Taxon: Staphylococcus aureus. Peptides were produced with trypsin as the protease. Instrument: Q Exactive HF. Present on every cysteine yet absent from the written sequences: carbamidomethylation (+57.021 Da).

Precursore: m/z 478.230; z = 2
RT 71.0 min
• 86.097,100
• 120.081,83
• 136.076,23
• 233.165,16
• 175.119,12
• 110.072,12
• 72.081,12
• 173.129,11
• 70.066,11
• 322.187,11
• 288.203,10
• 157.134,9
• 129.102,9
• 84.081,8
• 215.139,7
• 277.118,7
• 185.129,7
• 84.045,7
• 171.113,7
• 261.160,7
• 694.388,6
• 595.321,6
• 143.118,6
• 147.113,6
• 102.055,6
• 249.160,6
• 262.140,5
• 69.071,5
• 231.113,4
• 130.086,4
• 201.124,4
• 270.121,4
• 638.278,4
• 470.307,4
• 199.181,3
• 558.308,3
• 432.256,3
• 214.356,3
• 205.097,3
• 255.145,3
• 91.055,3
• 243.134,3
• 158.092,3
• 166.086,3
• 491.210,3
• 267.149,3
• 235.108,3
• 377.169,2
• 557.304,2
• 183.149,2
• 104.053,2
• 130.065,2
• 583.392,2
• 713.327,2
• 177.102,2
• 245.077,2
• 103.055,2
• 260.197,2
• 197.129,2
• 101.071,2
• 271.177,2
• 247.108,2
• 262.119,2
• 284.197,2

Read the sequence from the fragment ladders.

The 2+ precursor at m/z 478.230 corresponds to a neutral mass of 954.445 Da.

y ladder, starting at 19.018 for water plus a proton, read from the C-terminus:
y1 147.113: +128.095 = K
y2 262.140: +115.027 = D
y3 377.169: +115.029 = D
y4 491.210: +114.041 = N
y5 638.278: +147.068 = F
Remainder from the last y ion to MH+: 317.17 = a gap, not read here

So far the sequence reads [317.17 Da]FNDDK, with masses in place of the unread parts.

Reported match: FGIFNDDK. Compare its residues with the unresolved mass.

317.17: FGI, 317.174 by calculation
Its calculated mass is 954.445 Da, and the precursor gives 954.445.

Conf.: very strong
What each peak is:
y1 147.113
y2 262.140
y3 377.169
y4 491.210
y5 638.278
b2 205.097
y1-H2O 129.102
y1-NH3 130.086
a2 177.102
internal-GI-CO 143.118
internal-GI 171.113
internal-IF-CO 233.165
internal-IF 261.160
internal-FN 262.119
K-NH3 immonium 84.081
L/I immonium 86.097
F immonium 120.081